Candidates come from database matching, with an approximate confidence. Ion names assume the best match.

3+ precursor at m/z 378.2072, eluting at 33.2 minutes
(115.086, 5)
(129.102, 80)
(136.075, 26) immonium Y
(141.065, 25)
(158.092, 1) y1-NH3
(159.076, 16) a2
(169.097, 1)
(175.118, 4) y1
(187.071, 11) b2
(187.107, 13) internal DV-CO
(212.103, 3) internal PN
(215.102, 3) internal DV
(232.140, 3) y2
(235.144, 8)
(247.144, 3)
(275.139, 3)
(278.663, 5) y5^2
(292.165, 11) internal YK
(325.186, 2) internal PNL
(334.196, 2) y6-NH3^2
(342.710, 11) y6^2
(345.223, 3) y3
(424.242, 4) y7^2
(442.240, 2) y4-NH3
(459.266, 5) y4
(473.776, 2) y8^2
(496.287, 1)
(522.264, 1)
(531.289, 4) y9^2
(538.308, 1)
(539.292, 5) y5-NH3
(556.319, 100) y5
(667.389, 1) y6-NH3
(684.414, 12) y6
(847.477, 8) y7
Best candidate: ADVYKPNLGR
Probability correct: 99%
Next best: none in contention
Modified residues: none | Monoisotopic mass: 1131.6037 Da | Precursor error: -3.4 ppm | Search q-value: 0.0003 | Observed mass: 1131.600 Da | Order not fixed by the main ion series: none

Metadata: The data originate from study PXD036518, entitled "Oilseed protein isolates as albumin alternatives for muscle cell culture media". Conditions of this sample: organism: Brassica napus; material: rapeseed protein isolate; extract: alkaline extraction, acid precipitation, soluble at pH 7.2, ultrafiltration 3 kDa. Protease for the digest: trypsin. Fragmentation: HCD; instrument: Orbitrap Exploris 480.